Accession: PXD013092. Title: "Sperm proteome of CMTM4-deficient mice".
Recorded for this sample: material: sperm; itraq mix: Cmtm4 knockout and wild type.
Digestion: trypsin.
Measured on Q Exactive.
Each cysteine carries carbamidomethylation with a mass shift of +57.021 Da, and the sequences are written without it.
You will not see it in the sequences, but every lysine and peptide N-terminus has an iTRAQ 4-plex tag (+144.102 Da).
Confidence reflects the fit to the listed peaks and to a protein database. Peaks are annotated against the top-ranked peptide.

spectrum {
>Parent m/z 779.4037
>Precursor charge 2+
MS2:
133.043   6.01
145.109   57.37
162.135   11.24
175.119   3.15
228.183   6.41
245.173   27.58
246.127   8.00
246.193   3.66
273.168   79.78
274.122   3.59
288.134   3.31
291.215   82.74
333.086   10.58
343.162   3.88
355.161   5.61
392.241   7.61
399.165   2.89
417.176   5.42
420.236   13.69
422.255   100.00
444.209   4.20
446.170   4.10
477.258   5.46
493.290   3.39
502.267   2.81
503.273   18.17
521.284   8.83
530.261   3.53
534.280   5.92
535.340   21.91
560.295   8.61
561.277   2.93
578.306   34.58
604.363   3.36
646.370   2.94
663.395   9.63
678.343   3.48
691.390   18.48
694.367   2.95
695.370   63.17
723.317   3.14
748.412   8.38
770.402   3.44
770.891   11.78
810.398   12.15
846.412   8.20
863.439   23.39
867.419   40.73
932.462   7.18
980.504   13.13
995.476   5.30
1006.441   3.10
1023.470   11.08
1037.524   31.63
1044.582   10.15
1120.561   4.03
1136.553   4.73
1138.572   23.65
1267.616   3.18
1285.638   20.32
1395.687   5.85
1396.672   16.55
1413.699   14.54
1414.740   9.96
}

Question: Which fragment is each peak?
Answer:
291.215	y1 +K
422.255	y2 +M
535.340	y3 +I
695.370	y4 +C
810.398	y5 +D
867.419	y6 +G
980.504	y7 +L
1037.524	y8 +G
1138.572	y9 +T
1285.638	y10 +F
273.168	b1 +Q
420.236	b2 +F
521.284	b3 +T
578.306	b4 +G
691.390	b5 +L
748.412	b6 +G
863.439	b7 +D
1023.470	b8 +C
1136.553	b9 +I
678.343	y4-NH3
1120.561	y9-H2O
503.273	b3-H2O
560.295	b4-H2O
561.277	b4-NH3
846.412	b7-NH3
1006.441	b8-NH3
245.173	a1
392.241	a2
493.290	a3
663.395	a5
995.476	a8
770.402	precursor-H2O²⁺
770.891	precursor-NH3²⁺
246.127	internal-CI-CO
274.122	internal-CI
333.086	internal-GDC
343.162	internal-GLGD
446.170	internal-LGDC
133.043	imm C(cam)
145.109	whole tag

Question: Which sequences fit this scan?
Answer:
- QFTGLGDCIMK - 0.99

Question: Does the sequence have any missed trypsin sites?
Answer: No missed cleavages.

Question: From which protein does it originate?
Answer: ADP/ATP translocase 4 (Slc25a31, Q3V132), residues 166 to 176.

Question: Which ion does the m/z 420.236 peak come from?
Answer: Identity of m/z 420.236: b2 - the first 2 residues (QF), charge 1+.

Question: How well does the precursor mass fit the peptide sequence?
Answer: With a calculated m/z of 779.4040, the error comes to -0.4 ppm.